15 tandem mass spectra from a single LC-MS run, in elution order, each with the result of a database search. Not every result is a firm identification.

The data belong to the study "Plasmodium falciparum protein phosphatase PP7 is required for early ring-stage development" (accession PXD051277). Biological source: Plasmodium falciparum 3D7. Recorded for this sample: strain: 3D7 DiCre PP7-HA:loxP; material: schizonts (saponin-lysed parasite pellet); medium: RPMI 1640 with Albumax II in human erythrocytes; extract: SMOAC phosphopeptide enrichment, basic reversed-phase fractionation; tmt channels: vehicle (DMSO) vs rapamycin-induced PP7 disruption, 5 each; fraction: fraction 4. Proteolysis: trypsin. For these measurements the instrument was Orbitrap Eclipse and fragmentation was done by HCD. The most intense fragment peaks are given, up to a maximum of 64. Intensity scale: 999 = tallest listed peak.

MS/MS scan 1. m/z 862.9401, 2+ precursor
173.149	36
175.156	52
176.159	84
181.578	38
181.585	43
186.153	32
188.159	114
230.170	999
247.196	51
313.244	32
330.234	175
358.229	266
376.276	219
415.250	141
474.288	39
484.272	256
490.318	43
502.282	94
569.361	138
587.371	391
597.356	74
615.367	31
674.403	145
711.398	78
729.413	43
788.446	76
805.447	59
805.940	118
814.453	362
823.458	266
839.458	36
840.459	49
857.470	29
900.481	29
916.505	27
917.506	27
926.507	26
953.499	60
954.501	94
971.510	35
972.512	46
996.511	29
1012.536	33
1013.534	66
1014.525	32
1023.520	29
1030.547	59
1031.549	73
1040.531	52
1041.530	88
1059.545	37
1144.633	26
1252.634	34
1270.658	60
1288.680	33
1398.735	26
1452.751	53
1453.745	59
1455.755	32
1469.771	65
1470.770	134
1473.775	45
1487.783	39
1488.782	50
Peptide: (tmt)-QGS(ph)INQNSPNK(tmt)
Est. probability: 0.80
Runners-up: (tmt)-QGSINQNS(ph)PNK(tmt) [0.15]
Too few site-determining ions to place the modification firmly.
Assigned peaks for the first candidate: 230.170 (intact tag) | 330.234 (a1) | 358.229 (b1) | 376.276 (y1) | 415.250 (b2) | 484.272 (b3-98) | 490.318 (y2) | 569.361 (y3-18) | 587.371 (y3) | 597.356 (b4-98) | 674.403 (y4) | 711.398 (b5-98) | 788.446 (y5) | 839.458 (b6-98) | 916.505 (y6) | 917.506 (y6 isotope) | 953.499 (b7-98) | 1012.536 (y7-18) | 1030.547 (y7) | 1031.549 (y7 isotope) | 1040.531 (b8-98)

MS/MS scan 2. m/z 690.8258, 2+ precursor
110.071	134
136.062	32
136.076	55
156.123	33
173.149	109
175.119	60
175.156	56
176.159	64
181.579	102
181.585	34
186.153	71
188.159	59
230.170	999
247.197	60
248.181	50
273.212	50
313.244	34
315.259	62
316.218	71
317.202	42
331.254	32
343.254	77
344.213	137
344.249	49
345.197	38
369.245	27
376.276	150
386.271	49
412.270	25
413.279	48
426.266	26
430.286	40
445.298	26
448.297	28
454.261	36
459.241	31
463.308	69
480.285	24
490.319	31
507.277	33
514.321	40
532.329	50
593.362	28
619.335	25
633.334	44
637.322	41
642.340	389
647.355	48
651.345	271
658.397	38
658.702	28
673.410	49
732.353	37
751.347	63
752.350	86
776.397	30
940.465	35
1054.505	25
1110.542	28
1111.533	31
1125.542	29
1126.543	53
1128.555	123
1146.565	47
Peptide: (tmt)-NYEDS(ph)SK(tmt)
Est. probability: 0.95
Chemical formula: C50[13C]8H92N11[15N]2O23P; Mass error: -0.4 ppm; Share of listed intensity explained: 36%; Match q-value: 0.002
Assigned peaks: 136.076 (Y immonium) | 230.170 (intact tag) | 316.218 (a1) | 344.213 (b1) | 376.276 (y1) | 445.298 (y2-18) | 463.308 (y2) | 507.277 (b2) | 532.329 (y3-98) | 647.355 (y4-98) | 751.347 (b4) | 776.397 (y5-98)

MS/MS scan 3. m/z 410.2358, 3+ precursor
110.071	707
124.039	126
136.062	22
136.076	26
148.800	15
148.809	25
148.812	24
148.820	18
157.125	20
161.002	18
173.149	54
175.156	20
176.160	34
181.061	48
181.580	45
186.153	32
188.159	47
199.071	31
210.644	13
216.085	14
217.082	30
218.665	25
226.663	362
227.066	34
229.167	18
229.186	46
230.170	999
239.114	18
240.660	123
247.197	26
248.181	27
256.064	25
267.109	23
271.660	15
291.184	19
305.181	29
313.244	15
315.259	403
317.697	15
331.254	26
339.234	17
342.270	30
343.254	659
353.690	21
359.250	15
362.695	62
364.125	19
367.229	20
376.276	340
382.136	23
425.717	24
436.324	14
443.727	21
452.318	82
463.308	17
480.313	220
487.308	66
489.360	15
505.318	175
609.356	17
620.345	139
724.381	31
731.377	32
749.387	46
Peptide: (tmt)-APPNDEK(tmt)
Est. probability: 0.90
Chemical formula: C48[13C]8H91N11[15N]2O17; Mass error: -0.8 ppm; Share of listed intensity explained: 31%; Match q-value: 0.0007
Assigned peaks: 230.170 (intact tag) | 359.250 (y1-17) | 376.276 (y1) | 487.308 (y2-18) | 505.318 (y2) | 609.356 (b4) | 620.345 (y3) | 724.381 (b5)

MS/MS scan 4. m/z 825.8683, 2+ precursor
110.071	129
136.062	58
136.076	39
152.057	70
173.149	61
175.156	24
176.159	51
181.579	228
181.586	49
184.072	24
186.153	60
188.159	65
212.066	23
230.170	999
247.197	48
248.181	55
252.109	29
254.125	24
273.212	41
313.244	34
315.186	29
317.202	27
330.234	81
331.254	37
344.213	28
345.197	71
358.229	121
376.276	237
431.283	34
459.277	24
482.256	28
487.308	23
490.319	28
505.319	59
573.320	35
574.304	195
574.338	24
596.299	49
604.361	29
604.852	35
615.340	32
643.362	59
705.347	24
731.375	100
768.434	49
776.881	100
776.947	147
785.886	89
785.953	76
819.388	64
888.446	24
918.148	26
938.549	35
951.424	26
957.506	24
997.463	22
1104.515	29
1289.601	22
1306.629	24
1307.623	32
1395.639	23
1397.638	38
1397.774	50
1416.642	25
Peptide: (tmt)-QTDMNC(cam)S(ph)EK(tmt)
Est. probability: 0.99
Chemical formula: C57[13C]8H110N15[15N]2O26PS2; Mass error: +1.5 ppm; Share of listed intensity explained: 45%; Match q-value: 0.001
Assigned peaks: 230.170 (intact tag) | 330.234 (a1) | 358.229 (b1) | 376.276 (y1) | 431.283 (a2) | 459.277 (b2) | 487.308 (y2-18) | 505.319 (y2) | 574.304 (b3) | 574.338 (y3-98) | 705.347 (b4) | 776.881 (parent-98^2) | 819.388 (b5)

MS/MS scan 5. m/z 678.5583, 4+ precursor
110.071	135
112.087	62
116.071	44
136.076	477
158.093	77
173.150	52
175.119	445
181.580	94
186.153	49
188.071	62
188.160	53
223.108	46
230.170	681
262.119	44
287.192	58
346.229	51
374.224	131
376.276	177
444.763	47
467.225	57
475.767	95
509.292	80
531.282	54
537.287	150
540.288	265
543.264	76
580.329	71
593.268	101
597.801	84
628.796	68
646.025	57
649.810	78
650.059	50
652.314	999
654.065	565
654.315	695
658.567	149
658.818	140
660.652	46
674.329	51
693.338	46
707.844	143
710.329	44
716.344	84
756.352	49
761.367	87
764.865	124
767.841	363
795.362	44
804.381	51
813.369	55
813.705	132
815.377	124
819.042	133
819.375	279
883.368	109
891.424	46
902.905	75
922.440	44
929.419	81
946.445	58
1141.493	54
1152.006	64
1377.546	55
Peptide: (tmt)-GSYDYNRNGYDEK(tmt)GS(ph)YER
Est. probability: 0.99
Chemical formula: C108[13C]8H170N29[15N]2O42P; Mass error: -0.9 ppm; Share of listed intensity explained: 68%; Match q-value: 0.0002
Assigned peaks: 112.087 (R-17 immonium) | 136.076 (Y immonium) | 158.093 (y1-17) | 175.119 (y1) | 230.170 (intact tag) | 287.192 (b1) | 346.229 (a2) | 374.224 (b2) | 467.225 (y3) | 475.767 (y6-98^2) | 509.292 (a3) | 537.287 (b3) | 540.288 (y7-98^2) | 543.264 (b7^2) | 593.268 (y5-98) | 597.801 (y8-98^2) | 628.796 (b9^2) | 652.314 (b4) | 654.065 (parent-98^4) | 654.315 (parent-98^4 isotope) | 674.329 (b13^3) | 693.338 (b14^3) | 707.844 (y10-98^2) | 710.329 (b10^2) | 764.865 (y11-98^2) | 767.841 (b11^2) | 815.377 (b5) | 929.419 (b6)

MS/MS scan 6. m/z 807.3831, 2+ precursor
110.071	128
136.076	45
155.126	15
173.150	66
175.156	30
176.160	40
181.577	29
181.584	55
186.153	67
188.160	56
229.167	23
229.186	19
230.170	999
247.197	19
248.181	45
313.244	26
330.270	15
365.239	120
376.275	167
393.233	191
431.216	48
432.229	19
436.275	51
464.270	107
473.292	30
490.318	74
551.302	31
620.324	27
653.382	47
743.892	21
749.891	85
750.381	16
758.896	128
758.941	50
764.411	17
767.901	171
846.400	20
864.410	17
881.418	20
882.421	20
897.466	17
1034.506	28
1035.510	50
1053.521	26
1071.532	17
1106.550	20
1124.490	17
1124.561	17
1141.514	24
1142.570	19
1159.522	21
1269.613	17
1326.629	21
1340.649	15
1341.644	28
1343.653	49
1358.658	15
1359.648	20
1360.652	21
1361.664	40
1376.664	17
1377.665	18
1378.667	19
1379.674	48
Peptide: (tmt)-YASS(ph)NEYNK(tmt)
Est. probability: 0.95
Chemical formula: C62[13C]8H107N14[15N]2O25P; Mass error: -1.5 ppm; Share of listed intensity explained: 51%; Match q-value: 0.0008
Assigned peaks: 136.076 (Y immonium) | 230.170 (intact tag) | 365.239 (a1) | 376.275 (y1) | 393.233 (b1) | 436.275 (a2) | 464.270 (b2) | 473.292 (y2-17) | 490.318 (y2) | 551.302 (b3) | 620.324 (b4-98) | 653.382 (y3) | 764.411 (y4-18)

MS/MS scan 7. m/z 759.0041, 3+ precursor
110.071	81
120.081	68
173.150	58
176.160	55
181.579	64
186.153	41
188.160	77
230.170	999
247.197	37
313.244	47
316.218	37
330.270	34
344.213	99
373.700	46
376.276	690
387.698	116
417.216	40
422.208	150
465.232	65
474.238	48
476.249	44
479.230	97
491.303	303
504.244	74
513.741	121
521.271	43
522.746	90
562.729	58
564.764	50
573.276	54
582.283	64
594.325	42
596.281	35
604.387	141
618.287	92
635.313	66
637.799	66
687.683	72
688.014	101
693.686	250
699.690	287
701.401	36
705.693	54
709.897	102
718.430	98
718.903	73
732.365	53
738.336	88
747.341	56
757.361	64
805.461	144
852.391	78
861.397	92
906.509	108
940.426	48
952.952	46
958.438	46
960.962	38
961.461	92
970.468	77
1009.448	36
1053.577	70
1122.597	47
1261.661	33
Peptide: (tmt)-NC(cam)NRS(ph)NS(ph)FTSNIDK(tmt)
Est. probability: 0.98
Chemical formula: C81[13C]8H147N25[15N]2O36P2S; Mass error: -0.1 ppm; Share of listed intensity explained: 54%
Assigned peaks: 120.081 (F immonium) | 230.170 (intact tag) | 316.218 (a1) | 344.213 (b1) | 376.276 (y1) | 387.698 (b4^2) | 422.208 (b5-98^2) | 476.249 (a2) | 479.230 (b6-98^2) | 491.303 (y2) | 504.244 (b2) | 562.729 (b7-98^2) | 604.387 (y3) | 618.287 (b3) | 701.401 (y4-17) | 718.430 (y4) | 757.361 (b4-17) | 805.461 (y5) | 906.509 (y6) | 1053.577 (y7) | 1122.597 (y8-98)

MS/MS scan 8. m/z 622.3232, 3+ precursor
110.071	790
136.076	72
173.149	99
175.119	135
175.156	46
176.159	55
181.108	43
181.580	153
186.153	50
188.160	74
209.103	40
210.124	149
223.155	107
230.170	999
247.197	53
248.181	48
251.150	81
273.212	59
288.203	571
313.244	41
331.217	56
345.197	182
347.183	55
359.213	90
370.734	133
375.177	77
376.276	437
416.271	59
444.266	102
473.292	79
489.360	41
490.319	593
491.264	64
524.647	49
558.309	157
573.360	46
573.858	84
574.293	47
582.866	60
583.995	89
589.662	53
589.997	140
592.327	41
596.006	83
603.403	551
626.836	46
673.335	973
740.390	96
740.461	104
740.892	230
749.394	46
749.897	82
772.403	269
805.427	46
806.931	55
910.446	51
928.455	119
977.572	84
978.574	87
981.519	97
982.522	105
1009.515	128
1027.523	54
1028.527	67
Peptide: (tmt)-DVNDVSS(ph)VHLNK(tmt)
Est. probability: 0.55
Runners-up: (tmt)-DVNDVS(ph)SVHLNK(tmt) [0.45]
Too few site-determining ions to place the modification firmly.
Assigned peaks for the first candidate: 110.071 (H immonium) | 223.155 (int. HL-28) | 230.170 (intact tag) | 251.150 (int. HL) | 345.197 (b1) | 370.734 (y4^2) | 376.276 (y1) | 416.271 (a2) | 444.266 (b2) | 473.292 (y2-17) | 490.319 (y2) | 558.309 (b3) | 589.662 (parent-98^3) | 603.403 (y3) | 673.335 (b4) | 740.461 (y4) | 772.403 (b5) | 928.455 (b7-98) | 1027.523 (b8-98) | 1028.527 (b8-98 isotope)

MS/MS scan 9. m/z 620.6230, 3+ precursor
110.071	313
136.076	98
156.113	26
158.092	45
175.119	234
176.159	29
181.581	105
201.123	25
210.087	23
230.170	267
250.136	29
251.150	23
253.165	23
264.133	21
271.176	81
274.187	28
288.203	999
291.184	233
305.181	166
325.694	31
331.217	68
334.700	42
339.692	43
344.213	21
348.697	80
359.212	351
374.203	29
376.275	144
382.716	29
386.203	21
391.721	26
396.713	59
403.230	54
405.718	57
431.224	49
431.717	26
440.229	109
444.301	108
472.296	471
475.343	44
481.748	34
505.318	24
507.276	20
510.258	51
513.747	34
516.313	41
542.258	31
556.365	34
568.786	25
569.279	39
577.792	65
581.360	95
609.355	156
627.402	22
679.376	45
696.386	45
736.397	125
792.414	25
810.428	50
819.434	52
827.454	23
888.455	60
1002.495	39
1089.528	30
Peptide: (tmt)-ELHSNS(ph)M(ox)GYIDIR
Est. probability: 0.99
Chemical formula: C73[13C]4H124N20[15N]O28PS; Mass error: -0.9 ppm; Share of listed intensity explained: 75%; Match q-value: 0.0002
Assigned peaks: 110.071 (H immonium) | 136.076 (Y immonium) | 158.092 (y1-17) | 175.119 (y1) | 230.170 (intact tag) | 251.150 (int. LH) | 271.176 (y2-17) | 288.203 (y2) | 305.181 (b3^2) | 331.217 (a1) | 339.692 (b4-18^2) | 348.697 (b4^2) | 359.212 (b1) | 386.203 (y3-17) | 396.713 (b5-18^2) | 403.230 (y3) | 405.718 (b5^2) | 440.229 (b6-98^2) | 444.301 (a2) | 472.296 (b2) | 513.747 (b7-98^2) | 516.313 (y4) | 542.258 (b8-98^2) | 581.360 (a3) | 609.355 (b3) | 679.376 (y5) | 696.386 (b4) | 736.397 (y6) | 792.414 (b5-18) | 810.428 (b5) | 819.434 (y7-64)

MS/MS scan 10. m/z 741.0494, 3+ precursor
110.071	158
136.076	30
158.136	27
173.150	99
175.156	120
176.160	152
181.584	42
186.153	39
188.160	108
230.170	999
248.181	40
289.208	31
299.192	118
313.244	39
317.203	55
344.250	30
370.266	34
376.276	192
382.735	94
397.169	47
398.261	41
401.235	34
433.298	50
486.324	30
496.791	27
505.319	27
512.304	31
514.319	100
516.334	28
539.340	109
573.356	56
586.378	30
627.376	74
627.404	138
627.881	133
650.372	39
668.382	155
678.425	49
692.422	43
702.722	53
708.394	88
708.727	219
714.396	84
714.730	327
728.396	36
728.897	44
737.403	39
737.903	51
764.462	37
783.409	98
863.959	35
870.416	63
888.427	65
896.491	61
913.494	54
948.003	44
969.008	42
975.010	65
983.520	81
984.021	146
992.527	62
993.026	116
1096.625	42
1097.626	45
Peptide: (tmt)-S(ph)VNENDK(tmt)IDEYK(tmt)
Est. probability: 0.99
Chemical formula: C85[13C]12H157N19[15N]3O34P; Mass error: -0.9 ppm; Share of listed intensity explained: 41%
Assigned peaks: 136.076 (Y immonium) | 230.170 (intact tag) | 376.276 (y1) | 397.169 (b1) | 398.261 (b2-98) | 512.304 (b3-98) | 539.340 (y2) | 627.376 (y6^2) | 650.372 (y3-18) | 668.382 (y3) | 708.394 (parent-98^3) | 708.727 (parent-98^3 isotope) | 728.396 (b9-98^2) | 728.897 (b9-98^2 isotope) | 783.409 (y4) | 870.416 (b6-98) | 896.491 (y5)

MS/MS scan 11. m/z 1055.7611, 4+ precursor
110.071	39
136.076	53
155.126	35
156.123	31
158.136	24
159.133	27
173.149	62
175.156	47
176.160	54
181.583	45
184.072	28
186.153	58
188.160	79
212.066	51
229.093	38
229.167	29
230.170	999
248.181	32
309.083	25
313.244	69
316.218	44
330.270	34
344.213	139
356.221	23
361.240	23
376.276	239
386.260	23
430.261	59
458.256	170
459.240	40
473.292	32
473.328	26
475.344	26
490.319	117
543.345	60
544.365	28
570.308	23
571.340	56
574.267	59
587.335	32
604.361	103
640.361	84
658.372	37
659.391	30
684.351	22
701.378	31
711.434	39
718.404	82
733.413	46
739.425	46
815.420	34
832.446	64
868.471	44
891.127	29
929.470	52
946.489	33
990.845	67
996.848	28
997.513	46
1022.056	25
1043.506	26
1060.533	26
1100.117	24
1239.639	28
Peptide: (tmt)-NNIS(ph)VEEIEK(tmt)K(tmt)EDNEDDNYNNNNNNNK(tmt)
Est. probability: 0.99
Chemical formula: C160[13C]16H280N45[15N]4O68P; Mass error: +0.9 ppm; Share of listed intensity explained: 66%
Assigned peaks: 136.076 (Y immonium) | 229.093 (int. NN) | 230.170 (intact tag) | 316.218 (a1) | 344.213 (b1) | 376.276 (y1) | 430.261 (a2) | 458.256 (b2) | 473.292 (y2-17) | 490.319 (y2) | 543.345 (a3) | 571.340 (b3) | 587.335 (y3-17) | 604.361 (y3) | 640.361 (b4-98) | 701.378 (y4-17) | 718.404 (y4) | 739.425 (b5-98) | 815.420 (y5-17) | 832.446 (y5) | 868.471 (b6-98) | 929.470 (y6-17) | 946.489 (y6) | 997.513 (b7-98) | 1043.506 (y7-17) | 1060.533 (y7) | 1239.639 (b9-98)

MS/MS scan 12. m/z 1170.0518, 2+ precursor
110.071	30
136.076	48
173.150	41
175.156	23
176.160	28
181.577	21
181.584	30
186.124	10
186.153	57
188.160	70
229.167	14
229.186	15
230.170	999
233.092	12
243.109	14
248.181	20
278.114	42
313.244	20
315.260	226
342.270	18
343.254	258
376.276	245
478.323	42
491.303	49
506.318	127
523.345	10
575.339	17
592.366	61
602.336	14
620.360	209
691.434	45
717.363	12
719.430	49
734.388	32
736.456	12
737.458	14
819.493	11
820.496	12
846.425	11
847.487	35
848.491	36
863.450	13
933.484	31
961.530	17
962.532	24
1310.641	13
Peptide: (tmt)-IYNVQNY(ph)SDAQNEDK(tmt)
Est. probability: 0.60
Runners-up: (tmt)-IYNVQNYS(ph)DAQNEDK(tmt) [0.40]
Too few site-determining ions to place the modification firmly.
Assigned peaks for the first candidate: 136.076 (Y immonium) | 230.170 (intact tag) | 243.109 (int. QN) | 278.114 (int. YN) | 315.260 (a1) | 343.254 (b1) | 376.276 (y1) | 478.323 (a2) | 491.303 (y2) | 506.318 (b2) | 592.366 (a3) | 602.336 (y3-18) | 620.360 (b3) | 691.434 (a4) | 717.363 (y4-17) | 719.430 (b4) | 734.388 (y4) | 819.493 (a5) | 820.496 (a5 isotope) | 847.487 (b5) | 848.491 (b5 isotope) | 933.484 (y6) | 961.530 (b6)

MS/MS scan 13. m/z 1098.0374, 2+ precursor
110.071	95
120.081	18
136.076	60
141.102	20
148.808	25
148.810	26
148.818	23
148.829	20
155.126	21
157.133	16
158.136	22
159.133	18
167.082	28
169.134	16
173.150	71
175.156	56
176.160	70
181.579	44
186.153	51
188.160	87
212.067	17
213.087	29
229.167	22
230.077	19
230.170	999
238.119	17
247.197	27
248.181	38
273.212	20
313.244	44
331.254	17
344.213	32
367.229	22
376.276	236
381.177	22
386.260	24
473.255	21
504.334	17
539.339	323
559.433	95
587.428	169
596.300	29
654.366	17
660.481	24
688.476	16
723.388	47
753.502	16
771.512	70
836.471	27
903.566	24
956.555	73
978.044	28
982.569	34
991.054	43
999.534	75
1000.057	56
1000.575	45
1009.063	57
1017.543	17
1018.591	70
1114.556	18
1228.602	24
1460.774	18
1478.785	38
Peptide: (tmt)-K(tmt)TT(ph)NDYLS(ph)DYK(tmt)
Est. probability: 0.95
Chemical formula: C83[13C]12H152N17[15N]3O34P2; Mass error: +1.5 ppm; Share of listed intensity explained: 58%
Assigned peaks: 136.076 (Y immonium) | 230.170 (intact tag) | 376.276 (y1) | 539.339 (y2) | 559.433 (a1) | 587.428 (b1) | 654.366 (y3) | 660.481 (a2) | 688.476 (b2) | 723.388 (y4-98) | 771.512 (b3-98) | 836.471 (y5-98) | 999.534 (y6-98) | 1000.575 (b5-98) | 1114.556 (y7-98) | 1228.602 (y8-98)

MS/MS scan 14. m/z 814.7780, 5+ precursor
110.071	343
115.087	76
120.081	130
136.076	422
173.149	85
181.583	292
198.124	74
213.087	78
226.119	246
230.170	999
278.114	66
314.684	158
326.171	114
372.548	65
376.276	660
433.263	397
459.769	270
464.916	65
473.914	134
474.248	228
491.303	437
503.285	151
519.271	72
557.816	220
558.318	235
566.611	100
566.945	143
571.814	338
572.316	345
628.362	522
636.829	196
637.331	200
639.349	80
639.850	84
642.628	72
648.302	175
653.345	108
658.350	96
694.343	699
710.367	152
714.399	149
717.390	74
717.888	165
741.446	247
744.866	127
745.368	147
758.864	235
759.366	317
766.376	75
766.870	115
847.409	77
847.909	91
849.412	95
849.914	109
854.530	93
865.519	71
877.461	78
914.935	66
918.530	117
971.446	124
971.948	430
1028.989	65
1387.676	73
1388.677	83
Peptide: (tmt)-SK(tmt)EDSHYNYDEDLPQY(ph)DSNDDFLIHDK(tmt)
Est. probability: 0.60
Runners-up: (tmt)-SK(tmt)EDSHYNYDEDLPQYDS(ph)NDDFLIHDK(tmt) [0.25]
Too few site-determining ions to place the modification firmly.
Assigned peaks for the first candidate: 110.071 (H immonium) | 120.081 (F immonium) | 136.076 (Y immonium) | 230.170 (intact tag) | 314.684 (y3^2) | 326.171 (int. DLP) | 376.276 (y1) | 459.769 (b4^2) | 473.914 (b8^3) | 474.248 (b8^3 isotope) | 491.303 (y2) | 503.285 (b5^2) | 566.611 (b10^3) | 566.945 (b10^3 isotope) | 571.814 (b6^2) | 572.316 (b6^2 isotope) | 628.362 (y3) | 653.345 (b7^2) | 710.367 (b8^2) | 741.446 (y4) | 849.412 (b10^2) | 849.914 (b10^2 isotope) | 854.530 (y5) | 918.530 (b4) | 971.446 (b12^2)

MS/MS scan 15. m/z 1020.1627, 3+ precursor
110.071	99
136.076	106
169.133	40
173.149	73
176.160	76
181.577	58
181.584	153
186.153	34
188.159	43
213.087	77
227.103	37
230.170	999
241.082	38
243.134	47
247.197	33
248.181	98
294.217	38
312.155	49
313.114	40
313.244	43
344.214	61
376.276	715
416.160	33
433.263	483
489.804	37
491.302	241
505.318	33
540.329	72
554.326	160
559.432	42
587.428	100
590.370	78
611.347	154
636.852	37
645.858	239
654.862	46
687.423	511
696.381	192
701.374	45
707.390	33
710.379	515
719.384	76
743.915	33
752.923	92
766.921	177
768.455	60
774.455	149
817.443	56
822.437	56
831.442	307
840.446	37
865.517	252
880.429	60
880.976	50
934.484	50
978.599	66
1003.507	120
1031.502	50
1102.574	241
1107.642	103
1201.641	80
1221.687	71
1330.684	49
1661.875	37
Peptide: (tmt)-K(tmt)YDLENS(ph)ELEVVS(ph)C(cam)SPVDK(tmt)
Est. probability: 0.99
Chemical formula: C118[13C]12H213N26[15N]3O48P2S; Mass error: +1.2 ppm; Share of listed intensity explained: 77%; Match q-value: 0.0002
Assigned peaks: 136.076 (Y immonium) | 230.170 (intact tag) | 243.134 (int. LE) | 294.217 (b1^2) | 312.155 (int. PVD) | 344.214 (y4^2) | 376.276 (y1) | 433.263 (b3^2) | 489.804 (b4^2) | 491.302 (y2) | 554.326 (b5^2) | 559.432 (a1) | 587.428 (b1) | 590.370 (y3) | 611.347 (b6^2) | 645.858 (b7-98^2) | 687.423 (y4) | 710.379 (b8-98^2) | 766.921 (b9-98^2) | 774.455 (y5) | 831.442 (b10-98^2) | 865.517 (b3) | 880.429 (b10^2) | 880.976 (b11-98^2) | 934.484 (y6) | 978.599 (b4) | 1003.507 (y7-98) | 1102.574 (y8-98) | 1107.642 (b5) | 1201.641 (y9-98) | 1221.687 (b6) | 1330.684 (y10-98) | 1661.875 (b10-98)